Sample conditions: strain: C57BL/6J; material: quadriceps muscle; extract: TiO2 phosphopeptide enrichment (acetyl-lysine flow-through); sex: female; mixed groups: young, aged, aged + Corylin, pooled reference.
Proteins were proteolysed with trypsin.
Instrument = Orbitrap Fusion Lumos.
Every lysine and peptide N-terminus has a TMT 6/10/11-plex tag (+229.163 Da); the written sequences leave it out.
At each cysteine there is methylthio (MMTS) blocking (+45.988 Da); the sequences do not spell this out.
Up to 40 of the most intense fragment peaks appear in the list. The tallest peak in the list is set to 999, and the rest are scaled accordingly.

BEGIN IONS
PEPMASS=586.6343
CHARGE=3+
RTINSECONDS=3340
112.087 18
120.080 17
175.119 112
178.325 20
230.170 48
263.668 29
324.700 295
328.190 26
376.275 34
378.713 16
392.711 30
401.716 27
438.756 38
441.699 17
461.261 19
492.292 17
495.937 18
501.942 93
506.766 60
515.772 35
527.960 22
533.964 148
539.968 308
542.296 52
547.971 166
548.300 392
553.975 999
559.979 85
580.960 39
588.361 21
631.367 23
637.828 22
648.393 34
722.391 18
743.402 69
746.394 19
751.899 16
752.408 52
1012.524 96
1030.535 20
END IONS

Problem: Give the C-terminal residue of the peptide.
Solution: R, arginine.

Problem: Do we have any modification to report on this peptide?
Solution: Yes, record phosphorylation on S3.

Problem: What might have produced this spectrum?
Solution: RAS(ph)EELDGLFRR
Assignment confidence: 0.99

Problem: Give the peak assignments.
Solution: imm R-NH3 112.09, imm F 120.08, y1 175.12, whole tag 230.17, b3-H3PO4(2+) 263.67, y5(2+) 324.70, b4-H3PO4(2+) 328.19, b5-H3PO4(2+) 392.71, y7(2+) 438.76, b5(2+) 441.70, y3-NH3 461.26, b7-H3PO4(2+) 506.77, prec-H3PO4(3+) 553.98, prec-NH3(3+) 580.96, y5-NH3 631.37, y11-H3PO4(2+) 637.83, y5 648.39, b11-H3PO4(2+) 743.40, y6-NH3 746.39, b7-H3PO4 1012.52